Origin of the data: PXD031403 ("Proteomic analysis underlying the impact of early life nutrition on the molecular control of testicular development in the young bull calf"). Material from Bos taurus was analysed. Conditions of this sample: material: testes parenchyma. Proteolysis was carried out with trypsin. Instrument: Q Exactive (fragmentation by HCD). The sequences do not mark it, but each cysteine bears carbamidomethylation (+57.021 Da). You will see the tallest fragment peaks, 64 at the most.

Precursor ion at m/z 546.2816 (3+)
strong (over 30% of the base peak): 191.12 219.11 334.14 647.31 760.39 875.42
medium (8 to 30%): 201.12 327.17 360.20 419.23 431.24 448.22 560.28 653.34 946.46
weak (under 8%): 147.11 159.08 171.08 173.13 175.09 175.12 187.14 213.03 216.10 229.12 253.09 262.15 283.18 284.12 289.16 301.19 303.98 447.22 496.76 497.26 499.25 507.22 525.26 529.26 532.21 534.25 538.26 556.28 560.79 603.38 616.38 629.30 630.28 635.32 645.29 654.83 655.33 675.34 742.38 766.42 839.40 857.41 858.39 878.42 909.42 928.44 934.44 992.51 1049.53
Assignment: AGSISTAGPELPGAGHSK - 90%
Modifications: none
Chemical formula: C69H113N21O25
Error: +0.8 ppm
Backbone bonds with an ion: 9 of 17
Protein: AHNAK nucleoprotein (AHNAK, A0A3Q1NE82)
Measured neutral mass: 1635.823 Da
Fragment annotation: y1 = 147.11, b3 = 216.10, y7^2+ = 327.17, y10^2+ = 496.76, y10^2+ iso1 = 497.26, y6 = 556.28, y12^2+ = 560.79, y7-H2O = 635.32, y7 = 653.34, y14^2+ = 654.83, y14^2+ iso1 = 655.33, y8 = 766.42, y10 = 992.51, y11 = 1049.53
Probably co-isolated: FADLSEAANR/2 at m/z 547.27, with y1 = 175.12, b2 = 219.11, y2 = 289.16, b3 = 334.14, y3 = 360.20, y4 = 431.24, b4 = 447.22, b5 = 534.25, y5 = 560.28, y6 = 647.31, y7 = 760.39, y8 = 875.42, y9 = 946.46